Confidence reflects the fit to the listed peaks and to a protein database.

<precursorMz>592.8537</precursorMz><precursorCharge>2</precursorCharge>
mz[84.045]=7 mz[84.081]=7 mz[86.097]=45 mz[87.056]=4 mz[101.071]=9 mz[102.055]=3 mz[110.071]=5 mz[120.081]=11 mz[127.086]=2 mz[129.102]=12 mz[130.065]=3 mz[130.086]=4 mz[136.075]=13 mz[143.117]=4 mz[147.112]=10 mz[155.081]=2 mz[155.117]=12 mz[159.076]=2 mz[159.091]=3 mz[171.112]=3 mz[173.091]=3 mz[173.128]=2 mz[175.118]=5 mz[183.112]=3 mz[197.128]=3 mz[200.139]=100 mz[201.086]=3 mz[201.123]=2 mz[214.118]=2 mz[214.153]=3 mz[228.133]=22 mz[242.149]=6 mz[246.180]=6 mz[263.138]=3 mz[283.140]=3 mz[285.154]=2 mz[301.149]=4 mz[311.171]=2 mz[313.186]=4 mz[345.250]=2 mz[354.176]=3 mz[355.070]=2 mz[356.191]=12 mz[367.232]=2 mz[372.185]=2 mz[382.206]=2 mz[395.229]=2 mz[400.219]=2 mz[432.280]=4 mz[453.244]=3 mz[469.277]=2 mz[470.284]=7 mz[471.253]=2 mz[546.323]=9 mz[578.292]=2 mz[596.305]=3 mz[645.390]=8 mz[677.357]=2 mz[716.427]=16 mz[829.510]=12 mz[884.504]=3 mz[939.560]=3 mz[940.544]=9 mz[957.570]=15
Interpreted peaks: 147.112 [y1 +K] | 246.180 [y2 +V] | 345.250 [y3 +V] | 432.280 [y4 +S] | 546.323 [y5 +N] | 645.390 [y6 +V] | 716.427 [y7 +A] | 829.510 [y8 +L] | 957.570 [y9 +Q] | 228.133 [b2 +(+57.02)-GI] | 356.191 [b3 +Q] | 469.277 [b4 +L] | 129.102 [y1-18] | 130.086 [y1-17] | 939.560 [y9-18] | 940.544 [y9-17] | 470.284 [y9-18(2+)] | 87.056 [a1] | 200.139 [a2] | 143.117 [internal AV-28] | 171.112 [internal AV] | 214.118 [internal VN] | 214.153 [internal IQ-28] | 242.149 [internal IQ] | 283.140 [internal VNS-18] | 285.154 [internal AVN] | 301.149 [internal VNS] | 313.186 [internal QLA] | 372.185 [internal AVNS] | 400.219 [internal VNSV] | 84.045 [Q-17 immonium] | 84.081 [K-17 immonium] | 86.097 [L/I immonium] | 101.071 [Q immonium]
Proposed sequence: (+57.02)-GIQLAVNSVVK
Assignment confidence: moderate
Also possible: none in contention
Measured neutral mass: 1183.693 Da

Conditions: Biological source: Phaeodactylum tricornutum. Conditions of this sample: material: cells. Proteins were cut into peptides with trypsin. Measurements were performed with Q Exactive Plus as the instrument.